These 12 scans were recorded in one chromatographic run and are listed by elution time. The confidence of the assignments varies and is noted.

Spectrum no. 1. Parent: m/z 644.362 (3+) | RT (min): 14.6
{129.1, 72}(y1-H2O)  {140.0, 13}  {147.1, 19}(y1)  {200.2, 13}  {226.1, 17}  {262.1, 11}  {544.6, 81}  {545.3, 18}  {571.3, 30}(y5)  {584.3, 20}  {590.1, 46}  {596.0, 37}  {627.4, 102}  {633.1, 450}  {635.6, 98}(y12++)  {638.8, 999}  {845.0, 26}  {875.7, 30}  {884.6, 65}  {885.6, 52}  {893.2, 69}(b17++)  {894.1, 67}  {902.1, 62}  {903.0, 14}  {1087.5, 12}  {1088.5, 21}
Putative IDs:
1) TFPTTLPTTEVATLIPTK	uncertain, 40%
2) GVNLKDYLNVTAVHLFK	outside chance, 10%
3) anything else	uncertain, 50%

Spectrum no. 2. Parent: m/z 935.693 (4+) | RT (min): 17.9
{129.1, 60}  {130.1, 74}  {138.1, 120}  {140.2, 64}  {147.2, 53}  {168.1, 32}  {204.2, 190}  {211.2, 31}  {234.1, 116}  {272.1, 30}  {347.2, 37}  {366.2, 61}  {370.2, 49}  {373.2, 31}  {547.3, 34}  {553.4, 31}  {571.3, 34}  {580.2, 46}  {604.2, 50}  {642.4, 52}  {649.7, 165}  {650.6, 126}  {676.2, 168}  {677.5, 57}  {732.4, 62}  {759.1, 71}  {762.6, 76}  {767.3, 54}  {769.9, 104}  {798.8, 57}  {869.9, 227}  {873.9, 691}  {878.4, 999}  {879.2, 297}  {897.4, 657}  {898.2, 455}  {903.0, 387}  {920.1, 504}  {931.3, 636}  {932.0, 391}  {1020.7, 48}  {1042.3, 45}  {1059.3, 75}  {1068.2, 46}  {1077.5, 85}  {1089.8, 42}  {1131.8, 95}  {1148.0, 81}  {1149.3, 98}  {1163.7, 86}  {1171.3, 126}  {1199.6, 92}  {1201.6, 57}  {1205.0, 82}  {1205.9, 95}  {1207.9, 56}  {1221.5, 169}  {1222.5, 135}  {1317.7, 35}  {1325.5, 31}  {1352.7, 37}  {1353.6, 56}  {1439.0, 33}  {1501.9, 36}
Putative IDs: no confident match

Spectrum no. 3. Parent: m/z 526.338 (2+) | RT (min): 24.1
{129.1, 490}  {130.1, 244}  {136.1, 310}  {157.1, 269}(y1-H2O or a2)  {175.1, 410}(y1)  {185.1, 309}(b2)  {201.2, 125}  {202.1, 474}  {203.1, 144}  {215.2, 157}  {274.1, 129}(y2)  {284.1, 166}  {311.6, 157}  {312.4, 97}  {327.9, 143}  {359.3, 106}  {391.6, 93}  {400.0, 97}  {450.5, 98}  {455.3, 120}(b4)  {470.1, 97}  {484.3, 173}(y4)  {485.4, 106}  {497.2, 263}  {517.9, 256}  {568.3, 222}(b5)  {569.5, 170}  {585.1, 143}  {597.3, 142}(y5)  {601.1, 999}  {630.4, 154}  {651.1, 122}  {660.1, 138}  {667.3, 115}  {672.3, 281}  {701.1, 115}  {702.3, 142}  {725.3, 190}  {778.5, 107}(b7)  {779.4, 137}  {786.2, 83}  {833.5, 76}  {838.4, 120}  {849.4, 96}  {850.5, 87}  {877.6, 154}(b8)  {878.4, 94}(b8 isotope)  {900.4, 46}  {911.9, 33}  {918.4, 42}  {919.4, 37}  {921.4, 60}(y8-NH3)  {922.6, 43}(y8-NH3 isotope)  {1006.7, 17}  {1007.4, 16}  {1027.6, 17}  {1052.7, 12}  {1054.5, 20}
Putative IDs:
1) LANRIPIVR	favoured, 70%
2) anything else	outside chance, 30%

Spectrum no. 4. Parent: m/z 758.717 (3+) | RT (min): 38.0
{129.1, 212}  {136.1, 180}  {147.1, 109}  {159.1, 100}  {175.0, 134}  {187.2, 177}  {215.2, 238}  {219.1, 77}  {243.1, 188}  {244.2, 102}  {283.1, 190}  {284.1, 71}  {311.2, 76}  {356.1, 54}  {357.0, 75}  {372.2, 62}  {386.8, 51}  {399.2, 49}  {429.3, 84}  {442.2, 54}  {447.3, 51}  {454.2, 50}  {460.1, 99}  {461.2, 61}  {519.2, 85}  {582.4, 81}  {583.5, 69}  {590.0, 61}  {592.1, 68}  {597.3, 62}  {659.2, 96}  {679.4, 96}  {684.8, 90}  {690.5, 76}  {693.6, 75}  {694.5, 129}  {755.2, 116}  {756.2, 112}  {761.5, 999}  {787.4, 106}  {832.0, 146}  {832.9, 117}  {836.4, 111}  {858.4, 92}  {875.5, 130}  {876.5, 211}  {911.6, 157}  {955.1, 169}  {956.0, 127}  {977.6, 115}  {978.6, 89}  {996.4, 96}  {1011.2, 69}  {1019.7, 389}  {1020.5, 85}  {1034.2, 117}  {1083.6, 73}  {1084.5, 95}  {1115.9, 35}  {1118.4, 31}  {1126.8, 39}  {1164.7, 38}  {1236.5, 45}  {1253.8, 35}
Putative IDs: unidentified

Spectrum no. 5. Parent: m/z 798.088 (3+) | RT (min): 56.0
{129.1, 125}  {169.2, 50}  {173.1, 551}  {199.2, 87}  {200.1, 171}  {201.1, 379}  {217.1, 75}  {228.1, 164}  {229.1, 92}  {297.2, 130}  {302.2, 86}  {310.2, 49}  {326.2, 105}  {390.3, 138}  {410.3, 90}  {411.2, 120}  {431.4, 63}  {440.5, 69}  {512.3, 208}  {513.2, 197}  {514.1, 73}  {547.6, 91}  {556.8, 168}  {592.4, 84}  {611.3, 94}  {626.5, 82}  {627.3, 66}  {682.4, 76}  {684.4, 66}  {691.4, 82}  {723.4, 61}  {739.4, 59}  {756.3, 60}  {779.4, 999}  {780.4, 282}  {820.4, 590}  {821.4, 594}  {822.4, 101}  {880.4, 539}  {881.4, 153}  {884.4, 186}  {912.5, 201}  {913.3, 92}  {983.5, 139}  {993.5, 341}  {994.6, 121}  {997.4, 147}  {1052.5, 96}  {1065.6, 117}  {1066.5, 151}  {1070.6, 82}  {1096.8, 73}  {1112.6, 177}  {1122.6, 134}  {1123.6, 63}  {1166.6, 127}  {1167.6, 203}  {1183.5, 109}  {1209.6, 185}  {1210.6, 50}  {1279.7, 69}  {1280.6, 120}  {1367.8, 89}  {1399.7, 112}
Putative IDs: none found

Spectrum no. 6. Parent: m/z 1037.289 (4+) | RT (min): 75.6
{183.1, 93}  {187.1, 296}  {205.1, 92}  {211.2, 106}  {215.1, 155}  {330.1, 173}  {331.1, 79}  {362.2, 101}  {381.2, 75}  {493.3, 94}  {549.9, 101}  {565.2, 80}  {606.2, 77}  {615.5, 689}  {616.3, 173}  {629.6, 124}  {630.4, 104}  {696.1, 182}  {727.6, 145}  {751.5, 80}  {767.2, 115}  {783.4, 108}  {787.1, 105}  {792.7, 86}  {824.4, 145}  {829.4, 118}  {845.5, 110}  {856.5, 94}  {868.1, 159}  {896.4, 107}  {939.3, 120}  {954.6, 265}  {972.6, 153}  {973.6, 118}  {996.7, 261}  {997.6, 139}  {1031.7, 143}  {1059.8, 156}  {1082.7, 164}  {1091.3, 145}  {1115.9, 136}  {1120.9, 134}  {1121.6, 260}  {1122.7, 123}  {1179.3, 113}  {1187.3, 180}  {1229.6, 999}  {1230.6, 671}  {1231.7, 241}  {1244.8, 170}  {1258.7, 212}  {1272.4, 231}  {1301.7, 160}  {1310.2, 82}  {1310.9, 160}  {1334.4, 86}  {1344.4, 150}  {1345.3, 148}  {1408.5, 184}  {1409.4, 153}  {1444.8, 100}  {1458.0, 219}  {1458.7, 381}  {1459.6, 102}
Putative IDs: unidentified

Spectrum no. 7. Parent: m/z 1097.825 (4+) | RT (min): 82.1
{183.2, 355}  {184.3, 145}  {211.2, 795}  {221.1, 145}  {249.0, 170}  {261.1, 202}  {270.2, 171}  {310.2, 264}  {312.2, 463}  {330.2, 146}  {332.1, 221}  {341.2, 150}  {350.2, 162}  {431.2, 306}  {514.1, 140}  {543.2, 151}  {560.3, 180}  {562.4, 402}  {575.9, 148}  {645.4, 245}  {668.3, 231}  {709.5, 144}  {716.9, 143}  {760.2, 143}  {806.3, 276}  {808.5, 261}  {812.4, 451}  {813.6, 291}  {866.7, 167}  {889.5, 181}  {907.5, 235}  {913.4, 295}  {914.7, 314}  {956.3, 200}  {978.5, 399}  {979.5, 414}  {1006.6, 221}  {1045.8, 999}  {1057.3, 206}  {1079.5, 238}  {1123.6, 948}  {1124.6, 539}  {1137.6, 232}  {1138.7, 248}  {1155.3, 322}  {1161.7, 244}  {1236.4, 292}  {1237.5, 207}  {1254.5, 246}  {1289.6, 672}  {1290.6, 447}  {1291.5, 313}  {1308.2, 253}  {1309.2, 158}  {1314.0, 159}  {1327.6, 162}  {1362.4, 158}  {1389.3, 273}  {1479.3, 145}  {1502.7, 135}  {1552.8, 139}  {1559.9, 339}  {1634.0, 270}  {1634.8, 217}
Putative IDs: no confident match

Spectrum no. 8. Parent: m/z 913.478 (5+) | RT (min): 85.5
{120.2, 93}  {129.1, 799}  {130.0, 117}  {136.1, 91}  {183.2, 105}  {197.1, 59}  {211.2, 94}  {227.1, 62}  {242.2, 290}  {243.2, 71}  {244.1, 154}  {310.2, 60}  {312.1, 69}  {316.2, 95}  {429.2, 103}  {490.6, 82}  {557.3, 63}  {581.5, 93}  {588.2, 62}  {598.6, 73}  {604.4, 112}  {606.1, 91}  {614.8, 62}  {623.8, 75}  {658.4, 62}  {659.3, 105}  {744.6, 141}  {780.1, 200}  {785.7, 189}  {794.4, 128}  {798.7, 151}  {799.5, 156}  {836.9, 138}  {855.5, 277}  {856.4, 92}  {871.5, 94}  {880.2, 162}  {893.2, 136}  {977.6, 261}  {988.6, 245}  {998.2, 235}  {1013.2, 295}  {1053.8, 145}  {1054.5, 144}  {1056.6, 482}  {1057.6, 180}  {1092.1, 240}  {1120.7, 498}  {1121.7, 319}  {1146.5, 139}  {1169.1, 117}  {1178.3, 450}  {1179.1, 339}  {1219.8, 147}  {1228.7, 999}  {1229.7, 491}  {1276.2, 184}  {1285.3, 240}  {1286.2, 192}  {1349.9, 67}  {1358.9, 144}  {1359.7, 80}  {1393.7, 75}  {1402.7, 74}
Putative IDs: no reliable match

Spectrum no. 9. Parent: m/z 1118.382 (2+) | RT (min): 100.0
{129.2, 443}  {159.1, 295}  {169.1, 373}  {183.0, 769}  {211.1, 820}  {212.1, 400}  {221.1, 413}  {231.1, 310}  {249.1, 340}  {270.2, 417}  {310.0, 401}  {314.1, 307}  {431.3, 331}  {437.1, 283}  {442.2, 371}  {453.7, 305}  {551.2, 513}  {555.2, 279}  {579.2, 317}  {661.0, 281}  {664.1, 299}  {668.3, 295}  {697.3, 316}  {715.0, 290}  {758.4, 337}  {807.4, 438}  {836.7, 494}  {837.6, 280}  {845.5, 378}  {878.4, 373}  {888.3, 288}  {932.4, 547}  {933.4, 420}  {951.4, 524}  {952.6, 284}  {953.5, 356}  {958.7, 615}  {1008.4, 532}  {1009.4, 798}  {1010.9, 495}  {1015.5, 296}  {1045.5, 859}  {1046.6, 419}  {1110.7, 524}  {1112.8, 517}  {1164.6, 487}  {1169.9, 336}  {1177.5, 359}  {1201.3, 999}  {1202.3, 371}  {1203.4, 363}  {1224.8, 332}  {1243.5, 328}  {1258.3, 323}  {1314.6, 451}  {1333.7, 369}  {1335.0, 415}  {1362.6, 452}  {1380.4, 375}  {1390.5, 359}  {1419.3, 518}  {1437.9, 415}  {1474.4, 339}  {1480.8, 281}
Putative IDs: not identified

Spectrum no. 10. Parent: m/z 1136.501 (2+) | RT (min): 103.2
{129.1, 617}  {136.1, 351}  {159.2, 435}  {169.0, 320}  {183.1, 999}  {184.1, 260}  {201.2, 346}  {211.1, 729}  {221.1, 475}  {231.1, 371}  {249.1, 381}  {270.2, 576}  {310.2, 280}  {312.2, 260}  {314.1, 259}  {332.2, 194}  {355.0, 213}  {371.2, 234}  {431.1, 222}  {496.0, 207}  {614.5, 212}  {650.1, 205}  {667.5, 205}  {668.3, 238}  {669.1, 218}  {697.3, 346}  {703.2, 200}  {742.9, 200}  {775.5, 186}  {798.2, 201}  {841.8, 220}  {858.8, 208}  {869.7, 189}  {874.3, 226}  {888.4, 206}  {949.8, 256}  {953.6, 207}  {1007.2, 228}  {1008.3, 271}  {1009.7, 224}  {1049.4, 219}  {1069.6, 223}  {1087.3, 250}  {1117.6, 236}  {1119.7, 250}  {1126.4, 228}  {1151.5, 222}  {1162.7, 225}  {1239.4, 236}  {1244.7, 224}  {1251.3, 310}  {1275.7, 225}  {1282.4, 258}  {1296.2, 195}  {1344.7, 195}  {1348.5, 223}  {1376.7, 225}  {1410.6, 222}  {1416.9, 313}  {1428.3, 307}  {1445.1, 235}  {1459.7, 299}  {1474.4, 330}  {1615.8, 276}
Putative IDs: unassigned

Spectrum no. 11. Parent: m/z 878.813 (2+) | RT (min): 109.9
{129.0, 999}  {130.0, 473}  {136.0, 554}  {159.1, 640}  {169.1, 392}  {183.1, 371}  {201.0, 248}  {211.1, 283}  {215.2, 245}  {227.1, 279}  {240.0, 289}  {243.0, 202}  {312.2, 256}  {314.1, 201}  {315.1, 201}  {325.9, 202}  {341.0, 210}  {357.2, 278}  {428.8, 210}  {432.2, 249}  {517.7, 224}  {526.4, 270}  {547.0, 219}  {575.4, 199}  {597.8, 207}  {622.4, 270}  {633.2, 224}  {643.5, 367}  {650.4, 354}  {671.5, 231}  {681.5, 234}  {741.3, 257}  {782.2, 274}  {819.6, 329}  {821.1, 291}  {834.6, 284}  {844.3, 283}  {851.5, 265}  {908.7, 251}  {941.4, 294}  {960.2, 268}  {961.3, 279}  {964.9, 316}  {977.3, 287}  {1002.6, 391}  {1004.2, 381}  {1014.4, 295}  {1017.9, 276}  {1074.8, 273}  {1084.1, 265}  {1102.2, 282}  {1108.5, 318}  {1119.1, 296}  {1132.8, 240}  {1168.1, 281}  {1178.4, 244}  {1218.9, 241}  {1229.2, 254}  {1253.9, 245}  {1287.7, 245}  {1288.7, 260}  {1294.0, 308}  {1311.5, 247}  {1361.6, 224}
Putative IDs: no reliable match

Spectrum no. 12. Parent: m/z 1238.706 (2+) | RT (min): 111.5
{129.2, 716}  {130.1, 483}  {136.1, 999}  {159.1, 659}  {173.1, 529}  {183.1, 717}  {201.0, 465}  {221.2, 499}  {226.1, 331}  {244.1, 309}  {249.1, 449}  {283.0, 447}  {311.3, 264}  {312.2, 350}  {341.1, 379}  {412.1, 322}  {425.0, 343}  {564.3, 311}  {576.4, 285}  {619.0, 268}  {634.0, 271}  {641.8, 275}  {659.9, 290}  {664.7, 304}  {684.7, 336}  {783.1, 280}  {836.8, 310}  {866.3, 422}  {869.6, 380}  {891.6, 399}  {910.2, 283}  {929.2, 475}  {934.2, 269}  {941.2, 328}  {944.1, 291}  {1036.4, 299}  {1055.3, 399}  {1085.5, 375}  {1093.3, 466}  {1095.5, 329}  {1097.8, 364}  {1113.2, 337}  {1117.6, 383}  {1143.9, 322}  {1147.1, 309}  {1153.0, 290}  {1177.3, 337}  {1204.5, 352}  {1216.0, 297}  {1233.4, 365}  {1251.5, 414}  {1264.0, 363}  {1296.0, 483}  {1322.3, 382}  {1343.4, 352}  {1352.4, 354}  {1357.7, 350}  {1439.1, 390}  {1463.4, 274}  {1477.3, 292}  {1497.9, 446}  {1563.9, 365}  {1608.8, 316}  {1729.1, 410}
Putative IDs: unidentified

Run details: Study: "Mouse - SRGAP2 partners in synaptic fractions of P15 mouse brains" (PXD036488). The sample material stems from Mus musculus. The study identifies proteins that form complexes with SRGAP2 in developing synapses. Sample details: strain: Swiss; material: brain synaptic membrane fraction; time: postnatal day 15; extract: co-immunoprecipitation, on-bead tryptic digest. Digestion: trypsin. Instrument: Orbitrap Fusion, HCD. Low-resolution MS/MS; allow 0.5 m/z on fragment masses.